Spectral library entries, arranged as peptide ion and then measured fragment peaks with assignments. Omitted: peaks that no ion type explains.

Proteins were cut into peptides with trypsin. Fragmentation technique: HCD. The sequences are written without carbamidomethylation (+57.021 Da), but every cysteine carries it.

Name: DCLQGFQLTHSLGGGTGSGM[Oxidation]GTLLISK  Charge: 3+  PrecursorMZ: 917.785
(159.076 15) "GT internal"
(201.122 6) "SL internal"
(216.133 8) "y2-H2O"
(234.144 61) "y2"
(239.113 8) "TH internal"
(242.149 14) "LQ internal"
(248.069 17) "a2"
(276.063 100) "b2"
(333.155 8) "QGF internal"
(347.227 32) "y3"
(389.148 24) "b3"
(460.311 26) "y4"
(517.203 13) "b4"
(573.396 9) "y5"
(574.226 10) "b5"
(590.811 7) "y12^2"
(676.344 13) "y15^2"
(691.822 7) "b12-H2O^2"
(721.297 7) "b6"
(731.462 13) "y7"
(786.367 11) "b15^2"
(836.887 12) "b16^2"
(865.400 8) "b17^2"
(899.911 8) "b18-H2O^2"
(908.916 9) "b18^2"
(911.779 52) "prec-H2O^3"
(935.518 15) "y9"
(951.997 11) "y20^2"
(1022.553 13) "y10"
(1079.574 22) "y11"
(1089.562 9) "y22^2"
(1109.571 12) "y23-NH3^2"
(1118.072 32) "y23^2"
(1173.585 8) "y24-NH3^2"
(1174.088 14) "y24-NH3^2 iso1"
(1180.622 7) "y12"
(1182.105 14) "y24^2"
(1203.052 11) "b24^2"
(1238.645 13) "y25^2"
(1251.097 8) "b25-NH3^2"
(1259.598 20) "b25^2"
(1351.676 27) "y15"
(1551.791 7) "y17"
How sure: high
Close rivals: DCLQGFQLTHSLGGGTGSGM[Oxidation]GTLLLSK, very low